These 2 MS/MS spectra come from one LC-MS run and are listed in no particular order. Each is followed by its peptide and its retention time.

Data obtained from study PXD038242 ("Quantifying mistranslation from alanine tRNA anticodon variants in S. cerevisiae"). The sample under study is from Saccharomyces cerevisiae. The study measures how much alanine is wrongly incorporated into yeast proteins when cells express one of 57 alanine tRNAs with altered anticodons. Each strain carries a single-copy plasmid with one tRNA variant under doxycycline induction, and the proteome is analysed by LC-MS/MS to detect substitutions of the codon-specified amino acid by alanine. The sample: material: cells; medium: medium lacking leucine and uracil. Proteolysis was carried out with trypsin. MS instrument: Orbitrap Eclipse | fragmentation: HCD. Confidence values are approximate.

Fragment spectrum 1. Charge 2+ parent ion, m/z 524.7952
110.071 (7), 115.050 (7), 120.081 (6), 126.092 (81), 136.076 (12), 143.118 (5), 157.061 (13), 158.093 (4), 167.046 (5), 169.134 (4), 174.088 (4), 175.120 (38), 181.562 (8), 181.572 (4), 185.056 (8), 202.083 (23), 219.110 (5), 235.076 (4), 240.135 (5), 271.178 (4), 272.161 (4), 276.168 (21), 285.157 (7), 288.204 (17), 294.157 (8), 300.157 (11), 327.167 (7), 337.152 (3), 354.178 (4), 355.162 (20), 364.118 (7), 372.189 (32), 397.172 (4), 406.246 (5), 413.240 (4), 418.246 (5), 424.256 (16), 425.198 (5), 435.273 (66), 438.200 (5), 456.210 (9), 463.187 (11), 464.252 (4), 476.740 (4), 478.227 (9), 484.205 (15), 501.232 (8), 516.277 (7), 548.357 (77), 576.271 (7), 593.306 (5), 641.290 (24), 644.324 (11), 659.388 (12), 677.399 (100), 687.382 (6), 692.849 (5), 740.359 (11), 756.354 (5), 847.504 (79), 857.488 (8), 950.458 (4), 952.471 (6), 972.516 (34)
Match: SNK[Acetyl]EIFLR (prob. 0.99)
Peak labels: immonium F 120.081; immonium K(ac)-NH3 126.092; immonium K(ac) 143.118; y1-NH3 158.093; a2 174.088; y1 175.120; b2-NH3 185.056; b2 202.083; y2-NH3 271.178; internal K[Acetyl]E-CO 272.161; internal NK[Acetyl] 285.157; y2 288.204; internal K[Acetyl]E 300.157; b3-H2O 354.178; b3-NH3 355.162; b3 372.189; internal K[Acetyl]EI 413.240; y3-NH3 418.246; y6 2+ 424.256; y3 435.273; b4-NH3 484.205; b4 501.232; prec-NH3 2+ 516.277; y4 548.357; y5-H2O 659.388; y5 677.399; y6 847.504
RT: 46.4 min

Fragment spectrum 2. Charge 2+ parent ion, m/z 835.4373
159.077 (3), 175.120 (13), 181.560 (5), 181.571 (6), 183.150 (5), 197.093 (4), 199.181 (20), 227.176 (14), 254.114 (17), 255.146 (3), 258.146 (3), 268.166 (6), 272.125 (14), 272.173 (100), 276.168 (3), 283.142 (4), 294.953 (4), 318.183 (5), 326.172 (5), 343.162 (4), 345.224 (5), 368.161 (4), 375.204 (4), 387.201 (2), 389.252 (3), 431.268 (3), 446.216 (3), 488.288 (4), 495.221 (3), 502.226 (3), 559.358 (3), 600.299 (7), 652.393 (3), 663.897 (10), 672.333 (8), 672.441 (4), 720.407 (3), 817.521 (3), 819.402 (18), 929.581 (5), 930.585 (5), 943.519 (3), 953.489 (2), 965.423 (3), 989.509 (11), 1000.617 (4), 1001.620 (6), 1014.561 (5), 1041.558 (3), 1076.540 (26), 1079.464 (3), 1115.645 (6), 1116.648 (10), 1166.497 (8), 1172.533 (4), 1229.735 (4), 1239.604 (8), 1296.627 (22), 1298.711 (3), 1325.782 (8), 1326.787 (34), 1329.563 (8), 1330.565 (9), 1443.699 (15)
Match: LLFGYSK[Acetyl]FK[Acetyl]DDPR (prob. 0.90)
Peak labels: y1 175.120; a2 199.181; b2 227.176; y2-NH3 255.146; internal SK[Acetyl] 258.146; y2 272.173; internal K[Acetyl]F 318.183; internal FGY 368.161; y3 387.201; b4 431.268; internal K[Acetyl]FK[Acetyl] 488.288; y4 502.226; y5 672.333; y6 819.402; y7 989.509; y8 1076.540; y9 1239.604; y10 1296.627; y11 1443.699
RT: 71.0 min